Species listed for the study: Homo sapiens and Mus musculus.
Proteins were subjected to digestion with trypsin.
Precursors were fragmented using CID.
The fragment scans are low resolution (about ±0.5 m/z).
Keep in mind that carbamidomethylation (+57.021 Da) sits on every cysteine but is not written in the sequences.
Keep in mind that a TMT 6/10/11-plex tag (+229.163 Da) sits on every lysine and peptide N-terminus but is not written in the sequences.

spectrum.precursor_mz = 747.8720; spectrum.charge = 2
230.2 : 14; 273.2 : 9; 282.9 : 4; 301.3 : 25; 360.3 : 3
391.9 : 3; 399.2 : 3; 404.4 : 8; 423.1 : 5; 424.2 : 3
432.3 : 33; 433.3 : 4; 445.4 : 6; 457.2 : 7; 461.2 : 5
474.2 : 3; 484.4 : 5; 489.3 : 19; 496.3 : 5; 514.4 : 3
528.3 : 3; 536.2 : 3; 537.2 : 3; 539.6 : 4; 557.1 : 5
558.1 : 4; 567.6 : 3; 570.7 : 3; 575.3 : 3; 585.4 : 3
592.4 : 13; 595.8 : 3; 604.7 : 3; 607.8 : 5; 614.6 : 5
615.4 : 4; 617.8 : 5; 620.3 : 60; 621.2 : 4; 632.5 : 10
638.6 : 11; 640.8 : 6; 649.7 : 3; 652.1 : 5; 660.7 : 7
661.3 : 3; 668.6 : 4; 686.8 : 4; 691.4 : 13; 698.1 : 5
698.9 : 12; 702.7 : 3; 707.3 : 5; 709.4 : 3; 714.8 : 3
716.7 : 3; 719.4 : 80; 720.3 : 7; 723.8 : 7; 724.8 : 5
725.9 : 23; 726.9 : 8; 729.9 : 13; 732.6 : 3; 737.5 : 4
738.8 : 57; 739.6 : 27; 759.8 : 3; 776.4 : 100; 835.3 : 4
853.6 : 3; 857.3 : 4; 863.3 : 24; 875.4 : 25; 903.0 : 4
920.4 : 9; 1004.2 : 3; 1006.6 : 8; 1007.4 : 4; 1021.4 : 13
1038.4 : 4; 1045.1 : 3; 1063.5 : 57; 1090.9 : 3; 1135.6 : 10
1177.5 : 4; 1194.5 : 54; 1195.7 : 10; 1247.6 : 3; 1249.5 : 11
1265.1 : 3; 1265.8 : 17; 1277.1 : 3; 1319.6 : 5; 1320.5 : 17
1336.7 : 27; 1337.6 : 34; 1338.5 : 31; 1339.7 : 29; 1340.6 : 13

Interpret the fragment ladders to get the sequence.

Precursor m/z 747.8720 at 2+ works out to 1493.729 Da neutral mass.

Reading from the C-terminal end, the y series starts at water plus a proton (19.018):
y? 474.2: +455.2 = an unread stretch
y? 575.3: +101.1 = T
y? 632.5: +57.2 = G
y? 776.4: +143.9 = a gap that may be G + S (this step gives no order)
y? 875.4: +99.0 = V
y? 1063.5: +188.1 = a gap that may be G + M, or S + T (this step gives no order)
y? 1194.5: +131.0 = M
Gap between the last y ion and the whole peptide (MH+): 300.2 = A with the terminal +229.16

In the b series, reading runs from the N-terminus and begins at a proton (1.007):
b1 301.3: +300.3 = A with the terminal +229.16
b2 432.3: +131.0 = M
b3 489.3: +57.0 = G
b4 620.3: +131.0 = M
b? 863.3: +243.0 = a gap that may be D + Q, or E + N, or G + W, or R + S (this step gives no order)
b? 920.4: +57.1 = G
b? 1021.4: +101.0 = T
b? 1135.6: +114.2 = N
b? 1249.5: +113.9 = N
b? 1320.5: +71.0 = A
MH+ - H2O - last b ion: 156.2 = R

These singly charged ions give only part of the sequence: AMGMV(143.9 Da)GTNNAR.

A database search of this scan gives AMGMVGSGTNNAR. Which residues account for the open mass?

143.9 = GS (calculated 144.053)
Whole peptide: calculated 1493.728 Da, measured 1493.729.

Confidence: confident, 99%
Fragment assignments: 273.2 -> a1; 301.3 -> b1; 404.4 -> a2; 432.3 -> b2; 433.3 -> b2 M+1; 457.2 -> y4-NH3; 474.2 -> y4; 489.3 -> b3; 575.3 -> y5; 592.4 -> a4; 620.3 -> b4; 621.2 -> b4 M+1; 632.5 -> y6; 691.4 -> a5; 719.4 -> b5 or y7; 738.8 -> prec-H2O++; 776.4 -> y8; 863.3 -> b7; 875.4 -> y9; 920.4 -> b8; 1021.4 -> b9; 1063.5 -> y11; 1135.6 -> b10; 1177.5 -> y12-NH3; 1194.5 -> y12; 1249.5 -> b11; 1320.5 -> b12